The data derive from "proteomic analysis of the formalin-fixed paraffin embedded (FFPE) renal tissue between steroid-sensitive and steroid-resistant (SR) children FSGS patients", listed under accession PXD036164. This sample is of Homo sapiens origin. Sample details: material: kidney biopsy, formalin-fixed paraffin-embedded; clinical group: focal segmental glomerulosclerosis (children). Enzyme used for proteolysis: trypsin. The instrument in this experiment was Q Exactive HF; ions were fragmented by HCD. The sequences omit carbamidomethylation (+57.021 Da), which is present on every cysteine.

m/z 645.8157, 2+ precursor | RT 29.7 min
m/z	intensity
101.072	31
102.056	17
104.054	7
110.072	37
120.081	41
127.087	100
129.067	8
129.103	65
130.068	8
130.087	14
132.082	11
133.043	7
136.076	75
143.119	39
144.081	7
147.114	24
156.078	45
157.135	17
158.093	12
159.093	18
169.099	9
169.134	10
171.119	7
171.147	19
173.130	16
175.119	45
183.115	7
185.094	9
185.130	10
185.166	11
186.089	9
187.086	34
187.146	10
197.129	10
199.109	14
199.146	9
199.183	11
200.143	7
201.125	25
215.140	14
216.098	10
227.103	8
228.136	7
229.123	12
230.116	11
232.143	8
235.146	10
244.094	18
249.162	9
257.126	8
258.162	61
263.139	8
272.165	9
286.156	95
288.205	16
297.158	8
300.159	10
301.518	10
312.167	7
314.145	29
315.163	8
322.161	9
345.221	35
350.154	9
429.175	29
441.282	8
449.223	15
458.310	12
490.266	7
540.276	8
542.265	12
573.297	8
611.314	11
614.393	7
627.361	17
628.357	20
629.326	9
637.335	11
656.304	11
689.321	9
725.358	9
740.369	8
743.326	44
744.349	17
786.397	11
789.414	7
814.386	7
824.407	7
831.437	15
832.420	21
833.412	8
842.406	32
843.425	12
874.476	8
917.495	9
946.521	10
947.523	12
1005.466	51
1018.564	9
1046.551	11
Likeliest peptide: VWYVSNIDGTH
How sure: very strong
Elemental formula: C59H83N15O18 | Error: +9.9 ppm | Explained intensity: 32% | Backbone bonds with an ion: 9 of 10 | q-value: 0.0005 | From protein: Glucose-6-phosphate isomerase (GPI, P06744) | Location: 181-191 | Organism: Homo sapiens | Specificity: one end was not made by the enzyme | Order taken from the database: V1-W2
Peak identities:
ion	m/z
y1	156.078
y2	257.126
y3	314.145
y4	429.175
y5	542.265
y6	656.304
y7	743.326
y8	842.406
y9	1005.466
b2	286.156
b3	449.223
y8-H2O	824.407
a2	258.162
H immonium	110.072
Y immonium	136.076
W immonium	159.093